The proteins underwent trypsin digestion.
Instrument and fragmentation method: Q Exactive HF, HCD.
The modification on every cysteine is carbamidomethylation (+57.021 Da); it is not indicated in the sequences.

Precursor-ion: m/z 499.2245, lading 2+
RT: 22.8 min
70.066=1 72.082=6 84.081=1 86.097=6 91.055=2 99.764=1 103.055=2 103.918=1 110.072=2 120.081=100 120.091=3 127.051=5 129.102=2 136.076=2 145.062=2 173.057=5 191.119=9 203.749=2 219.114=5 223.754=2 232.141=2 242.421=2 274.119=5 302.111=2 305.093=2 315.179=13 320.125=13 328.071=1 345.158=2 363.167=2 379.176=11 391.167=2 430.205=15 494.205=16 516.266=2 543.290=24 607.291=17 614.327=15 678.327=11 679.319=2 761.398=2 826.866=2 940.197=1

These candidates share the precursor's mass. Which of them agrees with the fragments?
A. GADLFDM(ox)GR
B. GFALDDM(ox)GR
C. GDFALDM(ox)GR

Best fit: C
Matched b and y fragment ions: 3 for A, 3 for B and 8 for C.

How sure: 99%
Interpreted peaks:
m/z 120.081: immonium F
m/z 543.290: y5-CH4SO+
m/z 607.291: y5+
m/z 494.205: y4+
m/z 614.327: y6-CH4SO+
m/z 430.205: y4-CH4SO+
m/z 320.125: b3+
m/z 315.179: y3-CH4SO+
m/z 379.176: y3+
m/z 678.327: y6+
m/z 191.119: internal FA-CO
m/z 86.097: immonium L/I
m/z 173.057: b2+
m/z 219.114: internal FA
m/z 391.167: b4+
m/z 761.398: y7-CH4SO+
m/z 145.062: a2+
m/z 363.167: a4+
m/z 232.141: y2+
m/z 302.111: b3-H2O+